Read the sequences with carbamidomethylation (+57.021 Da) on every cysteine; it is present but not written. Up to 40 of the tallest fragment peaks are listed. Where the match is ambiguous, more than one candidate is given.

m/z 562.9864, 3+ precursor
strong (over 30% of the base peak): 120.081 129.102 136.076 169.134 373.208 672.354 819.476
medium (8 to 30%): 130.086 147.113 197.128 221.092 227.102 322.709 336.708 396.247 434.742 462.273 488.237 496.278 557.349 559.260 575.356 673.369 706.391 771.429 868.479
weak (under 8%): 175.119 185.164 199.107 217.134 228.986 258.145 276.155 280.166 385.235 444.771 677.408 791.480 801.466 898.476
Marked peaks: y3 373.208, Imm-Y 136.076, Imm-F 120.081, y6 672.354, b7 819.476, y1-H2O 129.102, internal PV-CO 169.134, y8 868.479, b5 575.356, internal PV 197.128, y7 771.429, y1 147.113, internal PE 227.102, internal PVIAD 496.278, y8^2 434.742, b6^2 336.708, y4 488.237, b4 462.273, y1-NH3 130.086, b2 221.092, b5-H2O 557.349, y2 276.155, internal PE-CO 199.107, b7-H2O 801.466, y2-H2O 258.145, a7 791.480
Plausible peptides:
#1 YGLKIPFPVIADPEK | 99%
Calculated mass: 1685.9392 Da
Precursor mass error: -1.1 ppm
Matched intensity: 81%
Bond coverage: 11 of 14

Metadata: Proteins were cut into peptides with trypsin. Acquisition details: instrument Orbitrap Exploris 480, fragmentation HCD.